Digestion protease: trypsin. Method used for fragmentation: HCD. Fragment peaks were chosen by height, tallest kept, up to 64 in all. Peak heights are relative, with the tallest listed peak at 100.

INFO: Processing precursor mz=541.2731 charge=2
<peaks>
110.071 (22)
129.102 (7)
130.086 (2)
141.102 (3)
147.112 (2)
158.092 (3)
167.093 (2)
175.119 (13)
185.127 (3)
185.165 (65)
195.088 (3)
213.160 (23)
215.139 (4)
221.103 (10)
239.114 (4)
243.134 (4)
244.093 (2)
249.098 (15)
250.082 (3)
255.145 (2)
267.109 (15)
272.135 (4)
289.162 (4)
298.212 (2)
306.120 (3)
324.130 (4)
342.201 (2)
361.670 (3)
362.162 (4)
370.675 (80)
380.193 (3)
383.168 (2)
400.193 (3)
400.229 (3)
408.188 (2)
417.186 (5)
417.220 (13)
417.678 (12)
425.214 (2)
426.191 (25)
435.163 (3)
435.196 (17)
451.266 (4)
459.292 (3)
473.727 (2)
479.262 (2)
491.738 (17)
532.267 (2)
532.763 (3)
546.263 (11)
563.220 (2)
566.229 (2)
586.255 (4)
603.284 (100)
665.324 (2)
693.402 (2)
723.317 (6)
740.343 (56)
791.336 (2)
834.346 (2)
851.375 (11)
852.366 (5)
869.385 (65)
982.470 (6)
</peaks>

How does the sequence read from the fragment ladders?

The neutral mass is 1080.532 Da for the 2+ precursor at m/z 541.2731.

y series | from C-terminus | start H2O + H+ (19.018):
y1 175.119: +156.101 = R
y2 289.162: +114.043 = N
y3 417.220: +128.058 = Q
y4 546.263: +129.043 = E
y5 603.284: +57.021 = G
y6 740.343: +137.059 = H
y7 869.385: +129.042 = E
y8 982.470: +113.085 = L/I
Beyond the last y ion, up to the whole peptide (MH+): 99.07 = V

b-ion series, N-terminus onward, starting at 1.007 (a proton):
b2 213.160: +212.153 = a mass that would fit L/I + V
b3 342.201: +129.041 = E
b4 479.262: +137.061 = H
b 665.324: +186.062 = a mass that would fit W, or A + D, or E + G
From: last b ion; to: whole peptide (MH+ - H2O); difference: 398.20 = an unresolved gap

Match: VIEHGEQNR, calculated mass 1080.531 Da. The masses do not tell L from I, so that choice is not read from the ladders.

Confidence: 99%
Labelled peaks: y(1) 175.119, y(2) 289.162, y(3) 417.220, y(4) 546.263, y(5) 603.284, y(6) 740.343, y(6)(2+) 370.675, y(7) 869.385, y(7)(2+) 435.196, y(8) 982.470, y(8)(2+) 491.738, b(2) 213.160, b(3) 342.201, b(4) 479.262, b(6) 665.324, y(1)-NH3 158.092, y(2)-NH3 272.135, y(3)-NH3 400.193, y(5)-NH3 586.255, y(6)-NH3 723.317, y(6)-H2O(2+) 361.670, y(6)-NH3(2+) 362.162, y(7)-H2O 851.375, y(7)-NH3 852.366, y(7)-H2O(2+) 426.191, a(2) 185.165, a(4) 451.266, prec-H2O(2+) 532.267, prec-NH3(2+) 532.763, int HG-CO 167.093, int HG 195.088, int IE-CO 215.139, int EH-CO 239.114, int IE 243.134, int EH-H2O 249.098, int EH 267.109, int EHG-H2O 306.120, int EHG 324.130, int IEH 380.193, immonium H 110.071